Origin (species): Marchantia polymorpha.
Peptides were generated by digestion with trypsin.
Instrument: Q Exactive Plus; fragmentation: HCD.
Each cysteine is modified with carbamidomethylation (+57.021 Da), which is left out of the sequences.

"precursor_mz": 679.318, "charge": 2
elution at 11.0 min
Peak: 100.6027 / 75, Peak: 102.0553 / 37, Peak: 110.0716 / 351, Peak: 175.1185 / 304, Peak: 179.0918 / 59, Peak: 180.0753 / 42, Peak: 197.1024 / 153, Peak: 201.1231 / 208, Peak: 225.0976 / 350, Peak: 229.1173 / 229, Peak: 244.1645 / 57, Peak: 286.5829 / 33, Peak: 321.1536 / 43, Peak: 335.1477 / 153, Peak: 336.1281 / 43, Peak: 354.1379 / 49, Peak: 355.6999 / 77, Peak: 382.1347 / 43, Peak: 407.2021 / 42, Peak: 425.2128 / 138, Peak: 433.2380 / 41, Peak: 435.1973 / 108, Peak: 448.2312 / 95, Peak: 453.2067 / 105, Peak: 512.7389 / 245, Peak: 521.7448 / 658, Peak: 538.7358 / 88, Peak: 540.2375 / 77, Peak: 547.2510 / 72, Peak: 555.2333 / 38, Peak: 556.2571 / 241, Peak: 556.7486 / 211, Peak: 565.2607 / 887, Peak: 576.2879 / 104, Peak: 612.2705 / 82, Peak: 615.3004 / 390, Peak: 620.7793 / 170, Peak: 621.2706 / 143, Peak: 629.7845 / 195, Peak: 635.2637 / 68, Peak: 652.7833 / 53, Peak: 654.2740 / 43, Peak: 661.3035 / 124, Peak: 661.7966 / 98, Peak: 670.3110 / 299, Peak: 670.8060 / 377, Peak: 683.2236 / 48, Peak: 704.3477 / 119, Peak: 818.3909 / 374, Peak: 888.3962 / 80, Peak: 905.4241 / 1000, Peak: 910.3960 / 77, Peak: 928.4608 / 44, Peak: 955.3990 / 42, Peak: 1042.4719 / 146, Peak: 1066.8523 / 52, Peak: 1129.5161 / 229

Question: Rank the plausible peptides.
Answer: VESHSNQQLCR
Certainty: near certain

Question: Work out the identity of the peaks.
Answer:
102.0553: E immonium
110.0716: H immonium
175.1185: y1
197.1024: internal SH-CO
201.1231: a2
225.0976: internal SH
229.1173: b2
335.1477: y2
336.1281: internal ESH-H2O
354.1379: internal ESH
425.2128: a4
435.1973: b4-H2O
448.2312: y3
453.2067: b4
512.7389: y8-H2O(2+)
521.7448: y8(2+)
540.2375: b5
556.2571: y9-H2O(2+)
556.7486: y9-NH3(2+)
565.2607: y9(2+)
576.2879: y4
620.7793: y10-H2O(2+)
621.2706: y10-NH3(2+)
629.7845: y10(2+)
654.2740: b6
670.3110: precursor-H2O(2+)
670.8060: precursor-NH3(2+)
704.3477: y5
818.3909: y6
888.3962: y7-NH3
905.4241: y7
910.3960: b8
1042.4719: y8
1129.5161: y9

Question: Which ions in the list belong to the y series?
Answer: y1, y2, y3, y4, y5, y6, y7, y8, y9 and y10.

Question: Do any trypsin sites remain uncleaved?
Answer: Missed cleavages: none.